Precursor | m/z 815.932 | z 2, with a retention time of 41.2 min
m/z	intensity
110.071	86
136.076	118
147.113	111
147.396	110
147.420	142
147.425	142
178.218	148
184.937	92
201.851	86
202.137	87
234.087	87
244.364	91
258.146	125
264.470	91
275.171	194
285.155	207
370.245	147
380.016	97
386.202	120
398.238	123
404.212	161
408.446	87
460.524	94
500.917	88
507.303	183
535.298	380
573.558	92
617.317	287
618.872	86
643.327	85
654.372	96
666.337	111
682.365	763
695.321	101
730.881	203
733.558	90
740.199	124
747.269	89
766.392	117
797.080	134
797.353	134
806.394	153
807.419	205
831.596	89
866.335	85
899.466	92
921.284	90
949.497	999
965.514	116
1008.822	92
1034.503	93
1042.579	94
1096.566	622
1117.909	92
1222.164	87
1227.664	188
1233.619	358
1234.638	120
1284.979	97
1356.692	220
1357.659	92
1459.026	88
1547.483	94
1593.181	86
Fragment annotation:
147.113  y1 +K
275.171  y2 +Q
404.212  y3 +E
666.337  y5 +YV
949.497  y8 +PSV
1096.566  y9 +F
1233.619  y10 +H
617.317  y10++
730.881  y12++ +NL
766.392  y13++ +A
285.155  b3 +VAN
398.238  b4 +L
535.298  b5 +H
682.365  b6 +F
965.514  b9 +PSV
1227.664  b11 +YV
1356.692  b12 +E
258.146  y2-NH3
386.202  y3-H2O
370.245  a4
507.303  a5
654.372  a6
807.419  parent-NH3++
110.071  immonium H
136.076  immonium Y
Top hit: VANLHFPSVYVEQK
ID confidence: firm, 99%
Also possible: none in contention
Formula: C76H115N19O21
Theoretical neutral mass: 1629.8515 Da
Matched intensity: 61%
Backbone bonds with an ion: 10 of 13

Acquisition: Sample conditions: run type: standard. Frag. method: HCD. The sample consists of synthetic peptides.